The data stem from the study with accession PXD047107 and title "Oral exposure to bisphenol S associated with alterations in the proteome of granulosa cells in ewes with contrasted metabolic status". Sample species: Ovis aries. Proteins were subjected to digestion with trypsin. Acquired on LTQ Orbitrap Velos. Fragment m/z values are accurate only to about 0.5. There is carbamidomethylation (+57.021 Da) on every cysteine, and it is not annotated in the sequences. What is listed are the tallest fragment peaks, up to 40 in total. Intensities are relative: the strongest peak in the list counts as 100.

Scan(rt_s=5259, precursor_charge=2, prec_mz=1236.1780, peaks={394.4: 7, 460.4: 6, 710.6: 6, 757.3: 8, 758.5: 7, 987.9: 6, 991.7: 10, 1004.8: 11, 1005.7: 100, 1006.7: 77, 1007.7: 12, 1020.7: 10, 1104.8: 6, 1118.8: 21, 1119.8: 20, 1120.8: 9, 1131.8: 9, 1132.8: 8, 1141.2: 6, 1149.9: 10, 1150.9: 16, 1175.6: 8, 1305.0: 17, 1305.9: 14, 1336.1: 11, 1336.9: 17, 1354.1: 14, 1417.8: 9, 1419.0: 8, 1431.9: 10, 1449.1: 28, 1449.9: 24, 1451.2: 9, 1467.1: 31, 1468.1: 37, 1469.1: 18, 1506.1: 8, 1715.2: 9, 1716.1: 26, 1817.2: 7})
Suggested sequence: DVVLTQTPLSLSVIPGGTVSISCK, probability 90%
Molecular formula: C108H187N27O36S
Precursor mass error: +2.5 ppm
Matched intensity: 61%
Bonds covered: 6 of 23
Measured neutral mass: 2470.341 Da
Order not shown by the fragments: D1-T7, P8-S10, S12-V13, P15-I21, S22-K24
Peak labels: 394.4 y(3), 987.9 y(10)-H2O, 1005.7 y(10), 1006.7 y(10) isotope, 1118.8 y(11), 1149.9 b(11)-H2O, 1150.9 b(11)-NH3, 1305.0 y(13), 1305.9 y(13) isotope, 1336.1 b(13)-H2O, 1336.9 b(13)-NH3, 1354.1 b(13), 1417.8 y(14), 1449.1 b(14)-H2O, 1449.9 b(14)-H2O isotope, 1467.1 b(14), 1715.2 y(17)